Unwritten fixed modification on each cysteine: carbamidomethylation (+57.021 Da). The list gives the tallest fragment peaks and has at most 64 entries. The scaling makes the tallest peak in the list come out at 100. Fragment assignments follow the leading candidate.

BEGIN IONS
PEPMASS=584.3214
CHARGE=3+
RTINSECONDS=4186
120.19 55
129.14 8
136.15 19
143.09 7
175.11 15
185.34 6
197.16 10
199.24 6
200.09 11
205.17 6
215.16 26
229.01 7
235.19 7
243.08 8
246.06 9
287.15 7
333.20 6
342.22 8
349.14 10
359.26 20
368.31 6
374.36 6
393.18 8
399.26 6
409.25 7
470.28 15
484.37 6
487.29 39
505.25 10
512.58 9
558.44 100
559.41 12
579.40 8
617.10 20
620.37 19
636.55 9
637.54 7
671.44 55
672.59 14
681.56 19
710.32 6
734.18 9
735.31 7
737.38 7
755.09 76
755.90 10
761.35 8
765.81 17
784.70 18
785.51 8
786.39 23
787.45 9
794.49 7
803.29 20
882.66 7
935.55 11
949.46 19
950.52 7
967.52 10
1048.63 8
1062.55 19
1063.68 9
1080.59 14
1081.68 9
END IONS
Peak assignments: y1 +R 175.11; y2 +A 246.06; y3 +I 359.26; y4 +Q 487.29; y5 +A 558.44; y6 +I 671.44; y10²⁺ 617.10; y11²⁺ +E 681.56; y12²⁺ +F 755.09; b2 +EI 243.08; b7 967.52; b7²⁺ 484.37; b8 +L 1080.59; y3-NH3 342.22; y4-NH3 470.28; b6-H2O 786.39; b7-H2O 949.46; b8-H2O 1062.55; a2 215.16; imm(F) 120.19; imm(Y) 136.15; y5 13C 559.41; y6 13C 672.59; b6-H2O 13C 787.45; b7-H2O 13C 950.52; b8-H2O 13C 1063.68; b8 13C 1081.68
Possible identities:
- EIFEREYLIAQIAR	0.99
Modified residues: none
Elemental formula: C80H127N21O23
Calculated mass: 1749.9414 Da
Precursor error: +0.6 ppm
From protein: Two component, sigma54 specific, transcriptional regulator, Fis family (Mchl_3050, B7KRF2)
Position in protein: 413-426
Observed mass: 1749.942 Da

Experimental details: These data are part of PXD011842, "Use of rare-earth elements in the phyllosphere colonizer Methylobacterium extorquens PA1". Taxon: Methylorubrum extorquens PA1. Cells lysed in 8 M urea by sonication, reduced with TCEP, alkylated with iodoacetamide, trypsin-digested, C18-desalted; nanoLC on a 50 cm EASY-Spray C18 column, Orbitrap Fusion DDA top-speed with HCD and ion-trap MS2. Sample details: strain: PA1; material: bacterial cells. Proteolysis: trypsin. MS2 spectra: HCD, acquired on Orbitrap Fusion. Fragments were measured at unit resolution, so match them within 0.5 m/z.